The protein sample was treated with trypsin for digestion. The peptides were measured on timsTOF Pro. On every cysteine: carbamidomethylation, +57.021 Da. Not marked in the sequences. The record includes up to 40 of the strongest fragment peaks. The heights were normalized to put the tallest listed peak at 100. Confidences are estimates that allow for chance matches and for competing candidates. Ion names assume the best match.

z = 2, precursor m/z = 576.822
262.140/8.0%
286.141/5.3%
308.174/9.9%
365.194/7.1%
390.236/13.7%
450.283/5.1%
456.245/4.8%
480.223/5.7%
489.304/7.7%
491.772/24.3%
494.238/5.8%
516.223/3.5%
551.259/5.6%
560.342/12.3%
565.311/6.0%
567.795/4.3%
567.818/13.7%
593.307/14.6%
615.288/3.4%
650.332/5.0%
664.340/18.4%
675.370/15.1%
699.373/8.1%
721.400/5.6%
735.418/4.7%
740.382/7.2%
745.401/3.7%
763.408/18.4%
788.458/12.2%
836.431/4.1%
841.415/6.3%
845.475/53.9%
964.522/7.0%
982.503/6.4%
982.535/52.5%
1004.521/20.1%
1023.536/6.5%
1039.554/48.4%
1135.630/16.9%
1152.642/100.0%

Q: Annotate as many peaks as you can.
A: 262.140 y2 +DK, 390.236 y3 +K, 489.304 y4 +V, 560.342 y5 +A, 675.370 y6 +D, 788.458 y7 +I, 845.475 y8 +G, 982.535 y9 +H, 491.772 y9(2+), 1039.554 y10 +G, 308.174 b3 +IGH, 365.194 b4 +G, 593.307 b6 +ID, 664.340 b7 +A, 763.408 b8 +V, 964.522 y9-H2O, 745.401 b8-H2O, 565.311 a6, 735.418 a8, 567.818 precursor-H2O(2+), 1152.642 precursor, 286.141 int GID

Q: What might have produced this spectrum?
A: IGHGIDAVKDK (confidence 99%)

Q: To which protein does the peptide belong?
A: Uncharacterized protein (EDS130_LOCUS563, A0A813WNB6, Adineta ricciae), residues 42 to 52 (not unique: other genes encoding it, 6).

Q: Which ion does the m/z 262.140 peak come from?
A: Peak at m/z 262.140, assigned y2: the last 2 residues (DK), charge 1+.

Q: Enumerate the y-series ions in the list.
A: y2, y3, y4, y5, y6, y7, y8, y9 and y10.

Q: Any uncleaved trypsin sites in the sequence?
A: Yes: after K9 (1 in all).